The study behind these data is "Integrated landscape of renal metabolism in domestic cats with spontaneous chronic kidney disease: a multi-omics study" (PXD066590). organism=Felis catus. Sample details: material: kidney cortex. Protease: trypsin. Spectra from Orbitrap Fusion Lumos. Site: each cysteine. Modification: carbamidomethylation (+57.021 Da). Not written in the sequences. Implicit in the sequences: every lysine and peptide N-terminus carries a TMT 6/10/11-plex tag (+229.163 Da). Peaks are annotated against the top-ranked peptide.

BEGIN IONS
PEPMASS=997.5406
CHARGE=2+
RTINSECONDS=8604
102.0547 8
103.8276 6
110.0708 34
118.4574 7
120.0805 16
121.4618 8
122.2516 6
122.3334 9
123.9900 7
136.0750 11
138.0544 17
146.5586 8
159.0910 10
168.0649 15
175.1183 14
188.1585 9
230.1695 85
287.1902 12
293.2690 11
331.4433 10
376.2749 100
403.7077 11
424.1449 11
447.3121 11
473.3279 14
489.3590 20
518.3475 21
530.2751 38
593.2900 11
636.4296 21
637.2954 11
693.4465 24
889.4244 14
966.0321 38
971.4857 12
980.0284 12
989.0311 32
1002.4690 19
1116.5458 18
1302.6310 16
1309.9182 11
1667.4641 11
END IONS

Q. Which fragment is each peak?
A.
376.2749: y1
489.3590: y2
636.4296: y3
693.4465: y4
287.1902: b1
530.2751: b3
1002.4690: b9
989.0311: p-17(2+)
102.0547: immonium E
120.0805: immonium F
159.0910: immonium W
230.1695: cleaved tag

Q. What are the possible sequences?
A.
- GQDEASAGGLWGFIK, probability 0.99

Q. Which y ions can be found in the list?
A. y1, y2, y3 and y4.

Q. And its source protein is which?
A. Non-canonical purine NTP phosphatase/PRRC1 domain-containing protein (PRRC1, A0ABI7YVQ3), residues 202 to 216.